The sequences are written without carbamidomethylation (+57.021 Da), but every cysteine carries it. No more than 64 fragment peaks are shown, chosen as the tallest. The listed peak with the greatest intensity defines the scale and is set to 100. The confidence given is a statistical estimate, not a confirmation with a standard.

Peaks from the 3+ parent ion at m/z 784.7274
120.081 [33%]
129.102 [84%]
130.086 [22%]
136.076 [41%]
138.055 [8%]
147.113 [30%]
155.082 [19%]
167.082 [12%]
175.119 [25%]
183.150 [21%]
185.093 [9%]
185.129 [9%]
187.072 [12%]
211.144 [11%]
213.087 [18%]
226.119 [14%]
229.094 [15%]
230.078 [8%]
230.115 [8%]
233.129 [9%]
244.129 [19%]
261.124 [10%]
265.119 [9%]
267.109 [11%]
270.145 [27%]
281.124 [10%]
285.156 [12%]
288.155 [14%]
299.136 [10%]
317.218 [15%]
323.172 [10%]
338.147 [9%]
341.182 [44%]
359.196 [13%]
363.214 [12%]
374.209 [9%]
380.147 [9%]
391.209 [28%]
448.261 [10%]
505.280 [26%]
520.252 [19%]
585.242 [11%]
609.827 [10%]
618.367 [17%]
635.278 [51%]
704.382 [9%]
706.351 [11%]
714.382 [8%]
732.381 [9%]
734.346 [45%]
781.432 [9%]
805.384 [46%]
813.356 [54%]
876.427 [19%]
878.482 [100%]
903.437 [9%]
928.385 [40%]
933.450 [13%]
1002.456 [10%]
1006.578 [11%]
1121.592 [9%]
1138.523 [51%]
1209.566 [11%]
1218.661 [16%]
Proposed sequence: [Delta:H(2)C(2)]-AGVHEDVAAGSNPDKPYLGMGLK (confidence 0.90)
Modifications: an acetaldehyde adduct on the N-terminus | Explained intensity: 64% | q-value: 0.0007 | From protein: Major outer sheath protein (TDE_0405, F7IWF6) | Location: 309-331
Peak assignments:
129.102: y1-H2O
130.086: y1-NH3
136.076: Imm-Y
147.113: y1
155.082: b2
185.093: PD-CO internal
213.087: PD internal
233.129: PY-CO internal
244.129: DK internal
261.124: PY internal
267.109: HE internal
281.124: SNP-H2O internal
299.136: SNP internal
317.218: y3
341.182: PDK internal
363.214: a4
374.209: PYL internal
391.209: b4
448.261: y4
505.280: y5
520.252: b5
609.827: y11^2
618.367: y6
635.278: b6
706.351: a7
714.382: PDKPYL internal
734.346: b7
781.432: y7
805.384: b8
876.427: b9
878.482: y8
933.450: b10
1002.456: b11-H2O
1006.578: y9
1121.592: y10
1218.661: y11

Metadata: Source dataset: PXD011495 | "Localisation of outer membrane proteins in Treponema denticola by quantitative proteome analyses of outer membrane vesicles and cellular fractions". In terms of species, the sample is from Treponema denticola ATCC 35405. Sample conditions: strain: ATCC 35405. Proteins were digested with trypsin. Instrument = Q Exactive; fragmentation = HCD.